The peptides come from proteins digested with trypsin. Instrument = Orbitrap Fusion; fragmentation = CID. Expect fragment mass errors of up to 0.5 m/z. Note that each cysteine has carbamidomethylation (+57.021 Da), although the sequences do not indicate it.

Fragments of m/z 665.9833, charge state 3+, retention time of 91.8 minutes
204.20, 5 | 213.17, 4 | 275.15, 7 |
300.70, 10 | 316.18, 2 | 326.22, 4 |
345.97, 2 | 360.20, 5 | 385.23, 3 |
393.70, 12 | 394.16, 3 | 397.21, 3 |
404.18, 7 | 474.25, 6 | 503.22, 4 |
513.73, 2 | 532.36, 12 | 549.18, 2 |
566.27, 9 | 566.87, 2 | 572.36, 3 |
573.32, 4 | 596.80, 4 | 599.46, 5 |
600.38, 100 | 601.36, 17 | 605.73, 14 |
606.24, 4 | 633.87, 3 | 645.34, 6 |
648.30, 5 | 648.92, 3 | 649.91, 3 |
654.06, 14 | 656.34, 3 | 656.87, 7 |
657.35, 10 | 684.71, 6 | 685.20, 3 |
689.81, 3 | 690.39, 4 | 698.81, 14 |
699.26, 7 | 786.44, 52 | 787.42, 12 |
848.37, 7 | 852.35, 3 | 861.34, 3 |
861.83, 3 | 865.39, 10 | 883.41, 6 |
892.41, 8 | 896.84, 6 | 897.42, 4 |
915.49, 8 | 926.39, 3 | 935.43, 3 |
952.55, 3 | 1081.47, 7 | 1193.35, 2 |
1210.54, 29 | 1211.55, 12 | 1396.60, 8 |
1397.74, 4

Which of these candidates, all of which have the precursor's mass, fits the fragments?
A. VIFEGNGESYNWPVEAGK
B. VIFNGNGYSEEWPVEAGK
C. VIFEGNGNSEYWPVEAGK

It is B, VIFNGNGYSEEWPVEAGK. In terms of matched b and y ions, the counts are 14 for A, 21 for B and 13 for C.

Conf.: 0.99
Fragment ions:
- y6, 600.38
- y7, 786.44
- b11, 1210.54
- y6+i, 601.36
- b11(2+), 605.73
- b12(2+), 698.81
- b11+i, 1211.55
- b10-18(2+), 532.36
- y7(2+), 393.70
- y7+i, 787.42
- b8, 865.39
- y6(2+), 300.70
- y10(2+), 566.27
- y8, 915.49
- b12, 1396.60
- y16(2+), 892.41
- y4, 404.18
- y3, 275.15
- b10, 1081.47
- b8-17, 848.37
- b4, 474.25
- y16-18(2+), 883.41
- b6, 645.34
- b3, 360.20
- y2, 204.20
- b11-18(2+), 596.80
- y5, 503.22
- b2, 213.17
- b12+i, 1397.74
- b12-18(2+), 689.81
- b15-18(2+), 852.35
- b9, 952.55
- b15(2+), 861.34
- b9-17, 935.43